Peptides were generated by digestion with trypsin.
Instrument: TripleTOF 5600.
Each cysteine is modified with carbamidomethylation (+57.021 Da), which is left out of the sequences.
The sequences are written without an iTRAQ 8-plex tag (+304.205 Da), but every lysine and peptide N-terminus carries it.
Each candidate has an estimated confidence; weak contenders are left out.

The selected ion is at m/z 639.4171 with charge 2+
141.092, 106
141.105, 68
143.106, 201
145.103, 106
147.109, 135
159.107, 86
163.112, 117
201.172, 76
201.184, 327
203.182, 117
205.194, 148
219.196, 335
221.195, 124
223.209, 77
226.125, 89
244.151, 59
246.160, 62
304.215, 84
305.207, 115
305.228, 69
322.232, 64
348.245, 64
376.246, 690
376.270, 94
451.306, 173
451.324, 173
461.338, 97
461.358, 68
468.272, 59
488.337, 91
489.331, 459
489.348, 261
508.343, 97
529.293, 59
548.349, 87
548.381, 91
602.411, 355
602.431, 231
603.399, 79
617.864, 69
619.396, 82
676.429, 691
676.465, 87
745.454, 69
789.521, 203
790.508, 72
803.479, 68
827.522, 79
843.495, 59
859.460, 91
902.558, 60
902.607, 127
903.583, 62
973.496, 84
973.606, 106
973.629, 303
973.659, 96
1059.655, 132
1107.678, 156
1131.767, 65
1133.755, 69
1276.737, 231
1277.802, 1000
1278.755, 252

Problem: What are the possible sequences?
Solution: AILPAGK
Chance of being right: 0.95
Other possibilities: none

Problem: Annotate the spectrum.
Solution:
376.246 → b1
451.324 → y1
461.338 → a2
489.331 → b2
508.343 → y2
602.411 → b3
676.429 → y4
789.521 → y5
827.522 → b6
902.607 → y6

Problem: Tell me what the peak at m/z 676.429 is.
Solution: Ion y4 is the peak at m/z 676.429: the last 4 residues (PAGK), charge 1+.

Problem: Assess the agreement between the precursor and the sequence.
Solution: The deviation from the calculated m/z of 639.4237 is -10.3 ppm.

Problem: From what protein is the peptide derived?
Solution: Dipeptidylpeptidase IV N-terminal domain-containing protein (Ahy_A08g038268, A0A445BT13), residues 284 to 290; the same sequence is also encoded elsewhere (other genes: 1).

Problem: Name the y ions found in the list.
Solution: y1, y2, y4, y5 and y6.